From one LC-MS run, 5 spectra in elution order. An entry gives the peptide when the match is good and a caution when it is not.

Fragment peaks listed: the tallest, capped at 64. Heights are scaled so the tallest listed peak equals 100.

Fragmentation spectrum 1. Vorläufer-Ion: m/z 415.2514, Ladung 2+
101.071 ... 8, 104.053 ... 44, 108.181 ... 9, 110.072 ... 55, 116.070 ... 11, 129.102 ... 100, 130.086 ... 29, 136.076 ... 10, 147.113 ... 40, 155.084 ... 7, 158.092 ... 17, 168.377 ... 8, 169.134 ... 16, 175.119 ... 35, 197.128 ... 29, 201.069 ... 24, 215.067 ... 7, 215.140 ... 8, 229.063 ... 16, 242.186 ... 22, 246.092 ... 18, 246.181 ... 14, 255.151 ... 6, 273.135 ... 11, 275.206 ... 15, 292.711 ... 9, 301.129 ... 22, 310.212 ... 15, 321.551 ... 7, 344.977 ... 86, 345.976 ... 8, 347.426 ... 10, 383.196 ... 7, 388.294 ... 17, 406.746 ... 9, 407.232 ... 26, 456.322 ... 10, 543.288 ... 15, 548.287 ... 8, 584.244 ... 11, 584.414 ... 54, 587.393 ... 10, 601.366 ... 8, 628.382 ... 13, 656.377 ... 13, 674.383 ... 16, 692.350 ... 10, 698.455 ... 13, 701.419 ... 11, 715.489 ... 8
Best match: MNPVIKK
Probability correct: 80%
Peak assignments:
101.071 ... 8 <?>, 104.053 ... 44 <imm M>, 108.181 ... 9 <?>, 110.072 ... 55 <?>, 116.070 ... 11 <?>, 129.102 ... 100 <y1-H2O>, 130.086 ... 29 <y1-NH3>, 136.076 ... 10 <?>, 147.113 ... 40 <y1>, 155.084 ... 7 <?>, 158.092 ... 17 <?>, 168.377 ... 8 <?>, 169.134 ... 16 <?>, 175.119 ... 35 <?>, 197.128 ... 29 <?>, 201.069 ... 24 <?>, 215.067 ... 7 <?>, 215.140 ... 8 <?>, 229.063 ... 16 <b2-NH3>, 242.186 ... 22 <?>, 246.092 ... 18 <b2>, 246.181 ... 14 <?>, 255.151 ... 6 <?>, 273.135 ... 11 <?>, 275.206 ... 15 <y2>, 292.711 ... 9 <y5 2+>, 301.129 ... 22 <?>, 310.212 ... 15 <internal PVI>, 321.551 ... 7 <?>, 344.977 ... 86 <?>, 345.976 ... 8 <?>, 347.426 ... 10 <?>, 383.196 ... 7 <?>, 388.294 ... 17 <y3>, 406.746 ... 9 <?>, 407.232 ... 26 <?>, 456.322 ... 10 <?>, 543.288 ... 15 <?>, 548.287 ... 8 <?>, 584.244 ... 11 <?>, 584.414 ... 54 <y5>, 587.393 ... 10 <?>, 601.366 ... 8 <?>, 628.382 ... 13 <?>, 656.377 ... 13 <?>, 674.383 ... 16 <?>, 692.350 ... 10 <?>, 698.455 ... 13 <y6>, 701.419 ... 11 <?>, 715.489 ... 8 <?>

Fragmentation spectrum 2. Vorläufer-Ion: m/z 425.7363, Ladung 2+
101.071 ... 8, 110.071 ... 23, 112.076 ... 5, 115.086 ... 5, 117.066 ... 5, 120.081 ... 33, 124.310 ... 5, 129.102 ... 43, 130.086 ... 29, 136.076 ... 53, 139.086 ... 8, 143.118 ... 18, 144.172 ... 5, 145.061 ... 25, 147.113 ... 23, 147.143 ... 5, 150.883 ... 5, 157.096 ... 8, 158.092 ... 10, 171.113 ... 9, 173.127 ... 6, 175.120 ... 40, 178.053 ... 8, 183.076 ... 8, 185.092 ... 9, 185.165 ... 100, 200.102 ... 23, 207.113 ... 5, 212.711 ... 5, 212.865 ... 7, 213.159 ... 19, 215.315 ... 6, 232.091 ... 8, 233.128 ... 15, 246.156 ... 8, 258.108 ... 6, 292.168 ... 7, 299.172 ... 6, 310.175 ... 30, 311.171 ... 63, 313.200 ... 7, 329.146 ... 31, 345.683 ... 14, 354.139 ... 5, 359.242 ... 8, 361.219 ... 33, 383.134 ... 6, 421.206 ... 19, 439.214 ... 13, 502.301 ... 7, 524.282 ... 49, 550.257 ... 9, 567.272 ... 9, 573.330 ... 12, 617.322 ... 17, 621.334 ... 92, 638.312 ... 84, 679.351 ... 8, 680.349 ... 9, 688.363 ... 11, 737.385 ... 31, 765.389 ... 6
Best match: LVAQEYK
Probability correct: 98%
Peak assignments:
101.071 ... 8 <imm Q>, 110.071 ... 23 <?>, 112.076 ... 5 <?>, 115.086 ... 5 <?>, 117.066 ... 5 <?>, 120.081 ... 33 <?>, 124.310 ... 5 <?>, 129.102 ... 43 <y1-H2O>, 130.086 ... 29 <y1-NH3>, 136.076 ... 53 <imm Y>, 139.086 ... 8 <?>, 143.118 ... 18 <?>, 144.172 ... 5 <?>, 145.061 ... 25 <?>, 147.113 ... 23 <y1>, 147.143 ... 5 <?>, 150.883 ... 5 <?>, 157.096 ... 8 <?>, 158.092 ... 10 <?>, 171.113 ... 9 <?>, 173.127 ... 6 <?>, 175.120 ... 40 <?>, 178.053 ... 8 <?>, 183.076 ... 8 <?>, 185.092 ... 9 <?>, 185.165 ... 100 <a2>, 200.102 ... 23 <?>, 207.113 ... 5 <?>, 212.711 ... 5 <?>, 212.865 ... 7 <?>, 213.159 ... 19 <b2>, 215.315 ... 6 <?>, 232.091 ... 8 <?>, 233.128 ... 15 <?>, 246.156 ... 8 <?>, 258.108 ... 6 <?>, 292.168 ... 7 <?>, 299.172 ... 6 <internal VAQ>, 310.175 ... 30 <y2>, 311.171 ... 63 <?>, 313.200 ... 7 <?>, 329.146 ... 31 <internal AQE>, 345.683 ... 14 <?>, 354.139 ... 5 <?>, 359.242 ... 8 <?>, 361.219 ... 33 <?>, 383.134 ... 6 <?>, 421.206 ... 19 <y3-H2O>, 439.214 ... 13 <y3>, 502.301 ... 7 <?>, 524.282 ... 49 <?>, 550.257 ... 9 <?>, 567.272 ... 9 <y4>, 573.330 ... 12 <?>, 617.322 ... 17 <?>, 621.334 ... 92 <?>, 638.312 ... 84 <y5>, 679.351 ... 8 <?>, 680.349 ... 9 <?>, 688.363 ... 11 <?>, 737.385 ... 31 <y6>, 765.389 ... 6 <?>

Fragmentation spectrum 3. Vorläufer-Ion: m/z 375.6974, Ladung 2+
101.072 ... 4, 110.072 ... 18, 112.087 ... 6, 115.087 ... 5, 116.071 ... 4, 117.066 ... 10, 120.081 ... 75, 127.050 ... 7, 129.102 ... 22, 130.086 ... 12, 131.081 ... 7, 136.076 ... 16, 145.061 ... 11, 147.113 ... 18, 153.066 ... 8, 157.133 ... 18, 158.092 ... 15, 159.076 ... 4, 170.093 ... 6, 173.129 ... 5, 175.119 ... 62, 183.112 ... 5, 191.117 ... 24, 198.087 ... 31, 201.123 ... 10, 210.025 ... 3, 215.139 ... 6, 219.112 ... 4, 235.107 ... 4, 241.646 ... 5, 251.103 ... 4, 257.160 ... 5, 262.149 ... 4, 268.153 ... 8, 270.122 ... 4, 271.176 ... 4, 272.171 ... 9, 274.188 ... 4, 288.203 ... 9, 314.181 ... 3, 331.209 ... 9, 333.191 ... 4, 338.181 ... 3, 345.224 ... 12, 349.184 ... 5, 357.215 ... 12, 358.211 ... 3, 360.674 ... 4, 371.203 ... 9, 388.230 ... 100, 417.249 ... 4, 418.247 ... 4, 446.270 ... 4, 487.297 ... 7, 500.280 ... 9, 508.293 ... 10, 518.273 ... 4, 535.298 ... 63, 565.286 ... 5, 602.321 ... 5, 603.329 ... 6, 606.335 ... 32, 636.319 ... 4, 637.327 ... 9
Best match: GSAFGGVR
Probability correct: 95%
Peak assignments:
101.072 ... 4 <?>, 110.072 ... 18 <?>, 112.087 ... 6 <imm R-NH3>, 115.087 ... 5 <?>, 116.071 ... 4 <?>, 117.066 ... 10 <a2>, 120.081 ... 75 <imm F>, 127.050 ... 7 <b2-H2O>, 129.102 ... 22 <?>, 130.086 ... 12 <?>, 131.081 ... 7 <internal SA-CO>, 136.076 ... 16 <?>, 145.061 ... 11 <b2>, 147.113 ... 18 <?>, 153.066 ... 8 <?>, 157.133 ... 18 <?>, 158.092 ... 15 <y1-NH3>, 159.076 ... 4 <internal SA>, 170.093 ... 6 <?>, 173.129 ... 5 <?>, 175.119 ... 62 <y1>, 183.112 ... 5 <?>, 191.117 ... 24 <internal AF-CO>, 198.087 ... 31 <b3-H2O>, 201.123 ... 10 <?>, 210.025 ... 3 <?>, 215.139 ... 6 <?>, 219.112 ... 4 <internal AF>, 235.107 ... 4 <?>, 241.646 ... 5 <?>, 251.103 ... 4 <?>, 257.160 ... 5 <y2-NH3>, 262.149 ... 4 <?>, 268.153 ... 8 <y5 2+>, 270.122 ... 4 <?>, 271.176 ... 4 <?>, 272.171 ... 9 <?>, 274.188 ... 4 <y2>, 288.203 ... 9 <?>, 314.181 ... 3 <y3-NH3>, 331.209 ... 9 <y3>, 333.191 ... 4 <?>, 338.181 ... 3 <y7-H2O 2+>, 345.224 ... 12 <?>, 349.184 ... 5 <?>, 357.215 ... 12 <?>, 358.211 ... 3 <?>, 360.674 ... 4 <?>, 371.203 ... 9 <y4-NH3>, 388.230 ... 100 <y4>, 417.249 ... 4 <?>, 418.247 ... 4 <?>, 446.270 ... 4 <?>, 487.297 ... 7 <?>, 500.280 ... 9 <?>, 508.293 ... 10 <?>, 518.273 ... 4 <y5-NH3>, 535.298 ... 63 <y5>, 565.286 ... 5 <?>, 602.321 ... 5 <?>, 603.329 ... 6 <?>, 606.335 ... 32 <y6>, 636.319 ... 4 <?>, 637.327 ... 9 <?>

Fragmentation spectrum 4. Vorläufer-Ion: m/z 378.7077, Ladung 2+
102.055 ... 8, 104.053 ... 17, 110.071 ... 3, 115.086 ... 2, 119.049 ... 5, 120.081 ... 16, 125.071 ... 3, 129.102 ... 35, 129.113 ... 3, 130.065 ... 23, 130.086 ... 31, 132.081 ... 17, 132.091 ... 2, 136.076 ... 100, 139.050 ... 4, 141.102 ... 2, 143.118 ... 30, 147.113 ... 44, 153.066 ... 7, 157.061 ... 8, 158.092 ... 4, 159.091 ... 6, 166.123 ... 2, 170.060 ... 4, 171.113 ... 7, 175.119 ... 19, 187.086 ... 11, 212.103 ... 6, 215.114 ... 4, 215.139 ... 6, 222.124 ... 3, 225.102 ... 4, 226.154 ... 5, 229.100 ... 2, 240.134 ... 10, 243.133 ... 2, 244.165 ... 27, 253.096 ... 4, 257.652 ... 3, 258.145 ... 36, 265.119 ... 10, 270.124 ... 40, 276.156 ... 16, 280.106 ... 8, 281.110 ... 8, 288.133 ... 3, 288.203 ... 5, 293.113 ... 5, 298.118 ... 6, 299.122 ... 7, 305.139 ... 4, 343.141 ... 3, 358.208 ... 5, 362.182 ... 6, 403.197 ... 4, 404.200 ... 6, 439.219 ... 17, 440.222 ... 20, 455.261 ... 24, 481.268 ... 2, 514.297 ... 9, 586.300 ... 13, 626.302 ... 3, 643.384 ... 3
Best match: GLMPNPK
Probability correct: 85%
Peak assignments:
102.055 ... 8 <?>, 104.053 ... 17 <imm M>, 110.071 ... 3 <?>, 115.086 ... 2 <?>, 119.049 ... 5 <?>, 120.081 ... 16 <?>, 125.071 ... 3 <?>, 129.102 ... 35 <y1-H2O>, 129.113 ... 3 <?>, 130.065 ... 23 <?>, 130.086 ... 31 <y1-NH3>, 132.081 ... 17 <?>, 132.091 ... 2 <?>, 136.076 ... 100 <?>, 139.050 ... 4 <?>, 141.102 ... 2 <?>, 143.118 ... 30 <a2>, 147.113 ... 44 <y1>, 153.066 ... 7 <?>, 157.061 ... 8 <?>, 158.092 ... 4 <?>, 159.091 ... 6 <?>, 166.123 ... 2 <?>, 170.060 ... 4 <?>, 171.113 ... 7 <b2>, 175.119 ... 19 <?>, 187.086 ... 11 <?>, 212.103 ... 6 <?>, 215.114 ... 4 <?>, 215.139 ... 6 <?>, 222.124 ... 3 <?>, 225.102 ... 4 <?>, 226.154 ... 5 <y2-H2O>, 229.100 ... 2 <?>, 240.134 ... 10 <?>, 243.133 ... 2 <?>, 244.165 ... 27 <y2>, 253.096 ... 4 <?>, 257.652 ... 3 <?>, 258.145 ... 36 <?>, 265.119 ... 10 <?>, 270.124 ... 40 <?>, 276.156 ... 16 <?>, 280.106 ... 8 <?>, 281.110 ... 8 <?>, 288.133 ... 3 <?>, 288.203 ... 5 <?>, 293.113 ... 5 <?>, 298.118 ... 6 <?>, 299.122 ... 7 <?>, 305.139 ... 4 <?>, 343.141 ... 3 <internal MPN>, 358.208 ... 5 <y3>, 362.182 ... 6 <?>, 403.197 ... 4 <?>, 404.200 ... 6 <?>, 439.219 ... 17 <?>, 440.222 ... 20 <?>, 455.261 ... 24 <y4>, 481.268 ... 2 <?>, 514.297 ... 9 <?>, 586.300 ... 13 <y5>, 626.302 ... 3 <?>, 643.384 ... 3 <?>

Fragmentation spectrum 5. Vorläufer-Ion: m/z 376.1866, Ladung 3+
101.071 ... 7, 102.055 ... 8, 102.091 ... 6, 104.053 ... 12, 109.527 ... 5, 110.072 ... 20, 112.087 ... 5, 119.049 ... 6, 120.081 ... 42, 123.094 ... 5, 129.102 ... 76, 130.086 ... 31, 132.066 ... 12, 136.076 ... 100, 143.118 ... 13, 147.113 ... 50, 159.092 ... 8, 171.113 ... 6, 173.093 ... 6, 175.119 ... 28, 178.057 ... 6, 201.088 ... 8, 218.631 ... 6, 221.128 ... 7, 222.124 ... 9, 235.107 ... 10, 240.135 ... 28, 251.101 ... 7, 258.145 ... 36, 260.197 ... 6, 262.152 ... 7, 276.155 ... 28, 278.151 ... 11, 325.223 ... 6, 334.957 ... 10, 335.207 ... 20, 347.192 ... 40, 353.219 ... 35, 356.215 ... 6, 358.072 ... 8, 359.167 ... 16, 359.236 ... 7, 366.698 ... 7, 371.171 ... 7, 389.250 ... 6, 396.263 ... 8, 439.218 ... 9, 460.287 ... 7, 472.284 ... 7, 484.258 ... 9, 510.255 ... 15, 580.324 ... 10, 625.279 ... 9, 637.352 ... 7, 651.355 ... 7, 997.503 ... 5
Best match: EKLMDYAEK
Probability correct: 99%
Peak assignments:
101.071 ... 7 <?>, 102.055 ... 8 <a1>, 102.091 ... 6 <?>, 104.053 ... 12 <imm M>, 109.527 ... 5 <?>, 110.072 ... 20 <?>, 112.087 ... 5 <?>, 119.049 ... 6 <?>, 120.081 ... 42 <?>, 123.094 ... 5 <?>, 129.102 ... 76 <y1-H2O>, 130.086 ... 31 <y1-NH3>, 132.066 ... 12 <?>, 136.076 ... 100 <imm Y>, 143.118 ... 13 <?>, 147.113 ... 50 <y1>, 159.092 ... 8 <?>, 171.113 ... 6 <?>, 173.093 ... 6 <internal AE-CO>, 175.119 ... 28 <?>, 178.057 ... 6 <?>, 201.088 ... 8 <internal AE>, 218.631 ... 6 <?>, 221.128 ... 7 <?>, 222.124 ... 9 <?>, 235.107 ... 10 <internal YA>, 240.135 ... 28 <b2-H2O>, 251.101 ... 7 <?>, 258.145 ... 36 <b2>, 260.197 ... 6 <?>, 262.152 ... 7 <?>, 276.155 ... 28 <y2>, 278.151 ... 11 <?>, 325.223 ... 6 <?>, 334.957 ... 10 <?>, 335.207 ... 20 <?>, 347.192 ... 40 <y3>, 353.219 ... 35 <b3-H2O>, 356.215 ... 6 <?>, 358.072 ... 8 <?>, 359.167 ... 16 <?>, 359.236 ... 7 <?>, 366.698 ... 7 <?>, 371.171 ... 7 <?>, 389.250 ... 6 <?>, 396.263 ... 8 <?>, 439.218 ... 9 <?>, 460.287 ... 7 <?>, 472.284 ... 7 <?>, 484.258 ... 9 <b4-H2O>, 510.255 ... 15 <y4>, 580.324 ... 10 <?>, 625.279 ... 9 <y5>, 637.352 ... 7 <?>, 651.355 ... 7 <?>, 997.503 ... 5 <y8>

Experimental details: Cleavage enzyme: trypsin.